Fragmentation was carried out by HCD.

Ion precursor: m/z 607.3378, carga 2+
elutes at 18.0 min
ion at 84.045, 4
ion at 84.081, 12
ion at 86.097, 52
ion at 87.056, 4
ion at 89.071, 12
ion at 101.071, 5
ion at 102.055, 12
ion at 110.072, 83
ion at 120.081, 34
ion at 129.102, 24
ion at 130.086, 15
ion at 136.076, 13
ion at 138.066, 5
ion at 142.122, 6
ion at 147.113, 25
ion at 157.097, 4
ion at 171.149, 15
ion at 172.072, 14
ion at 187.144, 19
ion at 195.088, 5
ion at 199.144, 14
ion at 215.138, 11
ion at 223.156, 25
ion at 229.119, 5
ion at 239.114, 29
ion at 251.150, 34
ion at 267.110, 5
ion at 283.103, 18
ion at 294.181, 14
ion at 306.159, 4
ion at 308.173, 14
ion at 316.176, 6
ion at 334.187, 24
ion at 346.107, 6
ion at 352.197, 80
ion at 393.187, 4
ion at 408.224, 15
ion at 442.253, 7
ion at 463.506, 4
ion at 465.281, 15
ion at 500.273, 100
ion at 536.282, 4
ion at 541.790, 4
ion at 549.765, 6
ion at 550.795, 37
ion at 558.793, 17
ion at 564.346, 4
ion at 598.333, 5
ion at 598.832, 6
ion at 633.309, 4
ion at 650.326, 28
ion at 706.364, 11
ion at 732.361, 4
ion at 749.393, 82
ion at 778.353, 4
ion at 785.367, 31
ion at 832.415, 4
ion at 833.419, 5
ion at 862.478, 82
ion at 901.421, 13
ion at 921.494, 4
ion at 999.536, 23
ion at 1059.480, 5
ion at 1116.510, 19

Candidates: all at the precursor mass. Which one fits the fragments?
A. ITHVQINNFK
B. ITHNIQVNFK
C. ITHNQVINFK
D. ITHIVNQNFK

D (ITHIVNQNFK).

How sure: 99%
Assignments: 147.113: y1; 294.181: y2; 408.224: y3; 536.282: y4; 650.326: y5; 749.393: y6; 862.478: y7; 999.536: y8; 500.273: y8(2+); 550.795: y9(2+); 215.138: b2; 352.197: b3; 465.281: b4; 564.346: b5; 129.102: y1-H2O; 130.086: y1-NH3; 732.361: y6-NH3; 541.790: y9-H2O(2+); 334.187: b3-H2O; 187.144: a2; 598.333: precursor-H2O(2+); 223.156: internal HI-CO; 239.114: internal TH; 251.150: internal HI; 84.045: Q-NH3 immonium; 84.081: K-NH3 immonium; 86.097: L/I immonium; 87.056: N immonium; 101.071: Q immonium; 110.072: H immonium; 120.081: F immonium; 598.832: precursor-H2O(2+)+i